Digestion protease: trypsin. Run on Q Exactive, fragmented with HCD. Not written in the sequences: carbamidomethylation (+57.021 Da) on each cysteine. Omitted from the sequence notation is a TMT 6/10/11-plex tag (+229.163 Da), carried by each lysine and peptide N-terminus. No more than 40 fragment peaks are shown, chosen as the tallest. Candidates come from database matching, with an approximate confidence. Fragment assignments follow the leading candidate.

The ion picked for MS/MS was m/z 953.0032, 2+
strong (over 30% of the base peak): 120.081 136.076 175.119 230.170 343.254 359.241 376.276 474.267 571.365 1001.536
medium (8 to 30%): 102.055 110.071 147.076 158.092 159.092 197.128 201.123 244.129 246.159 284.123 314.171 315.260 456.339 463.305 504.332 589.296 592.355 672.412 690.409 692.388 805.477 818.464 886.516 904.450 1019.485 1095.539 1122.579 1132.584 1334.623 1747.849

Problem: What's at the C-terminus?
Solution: Arginine [R].

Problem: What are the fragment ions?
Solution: 175.119 y1 | 246.159 y2 | 359.241 y3 | 474.267 y4 | 589.296 y5 | 904.450 y8 | 1019.485 y9 | 1334.623 y12 | 343.254 b1 | 456.339 b2 | 571.365 b3 | 672.412 b4 | 886.516 b6 | 1001.536 b7 | 1132.584 b8 | 158.092 y1-NH3 | 315.260 a1 | 201.123 internal-TV | 230.170 cleaved tag

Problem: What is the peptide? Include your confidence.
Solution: LLDTVDDMLAN(deam)DIAR
Chance of being right: 99%